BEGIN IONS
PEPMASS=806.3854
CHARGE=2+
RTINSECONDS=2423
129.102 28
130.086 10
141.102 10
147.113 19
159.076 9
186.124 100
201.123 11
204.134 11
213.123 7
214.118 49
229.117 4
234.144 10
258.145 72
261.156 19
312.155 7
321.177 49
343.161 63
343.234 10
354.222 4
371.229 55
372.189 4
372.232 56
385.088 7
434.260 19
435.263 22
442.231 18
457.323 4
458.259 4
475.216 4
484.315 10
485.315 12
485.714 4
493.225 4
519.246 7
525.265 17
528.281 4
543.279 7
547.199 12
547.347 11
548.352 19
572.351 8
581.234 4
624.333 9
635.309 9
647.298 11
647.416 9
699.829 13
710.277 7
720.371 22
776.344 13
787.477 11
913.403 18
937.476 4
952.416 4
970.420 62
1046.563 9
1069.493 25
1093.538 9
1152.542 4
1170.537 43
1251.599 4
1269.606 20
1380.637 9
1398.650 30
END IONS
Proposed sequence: (cam)-GVEVTVGHEQEEGGK
Conf.: 0.70
Explained peaks: 129.102: y1-H2O | 130.086: y1-NH3 | 147.113: y1 | 186.124: a2 | 201.123: VT internal | 204.134: y2 | 214.118: b2 | 229.117: VE internal | 258.145: TVG internal | 261.156: y3 | 343.161: b3 | 372.189: y4-H2O | 442.231: b4 | 485.714: y9++ | 519.246: y5 | 525.265: b5-H2O | 543.279: b5 | 624.333: b6-H2O | 635.309: y12++ | 647.298: y6 | 699.829: y13++ | 776.344: y7 | 913.403: y8 | 952.416: y9-H2O | 970.420: y9 | 1069.493: y10 | 1093.538: b10 | 1170.537: y11 | 1251.599: y12-H2O | 1269.606: y12 | 1380.637: y13-H2O | 1398.650: y13

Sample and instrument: The sample was taken from Mus musculus. Experimental condition: genotype: wild type. Enzyme used for proteolysis: trypsin. Setup: Q Exactive Plus, HCD.